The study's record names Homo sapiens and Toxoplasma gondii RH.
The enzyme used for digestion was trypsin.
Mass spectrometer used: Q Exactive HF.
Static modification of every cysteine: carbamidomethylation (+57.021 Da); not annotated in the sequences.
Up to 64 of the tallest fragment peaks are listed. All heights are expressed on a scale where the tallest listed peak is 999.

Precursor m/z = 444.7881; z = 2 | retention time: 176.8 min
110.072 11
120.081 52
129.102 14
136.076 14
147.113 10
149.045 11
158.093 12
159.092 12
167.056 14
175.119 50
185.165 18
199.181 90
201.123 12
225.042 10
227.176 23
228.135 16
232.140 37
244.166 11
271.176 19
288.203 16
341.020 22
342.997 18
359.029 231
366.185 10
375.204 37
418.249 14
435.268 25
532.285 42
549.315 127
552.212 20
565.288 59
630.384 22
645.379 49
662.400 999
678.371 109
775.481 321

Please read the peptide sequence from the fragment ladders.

From precursor m/z 444.7881 and charge 2+, the neutral mass comes to 887.562 Da.

Beginning at water plus a proton (19.018), read the y ions from the C-terminus:
y1 175.119: +156.101 = R
y2 288.203: +113.084 = L/I
y3 435.268: +147.065 = F
y4 549.315: +114.047 = N
y5 662.400: +113.085 = L/I
y6 775.481: +113.081 = L/I
Last y ion to MH+: 113.09 = L/I

Peptide match IILNFLR; calc. mass 887.559 Da. Note that the steps do not separate L from I.

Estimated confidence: 90%
Ions assigned:
- y1, 175.119
- y2, 288.203
- y3, 435.268
- y4, 549.315
- y5, 662.400
- y6, 775.481
- b2, 227.176
- y1-NH3, 158.093
- y2-NH3, 271.176
- y3-NH3, 418.249
- y4-NH3, 532.285
- y5-NH3, 645.379
- a2, 199.181
- LN internal, 228.135
- LNF internal, 375.204
- Imm-F, 120.081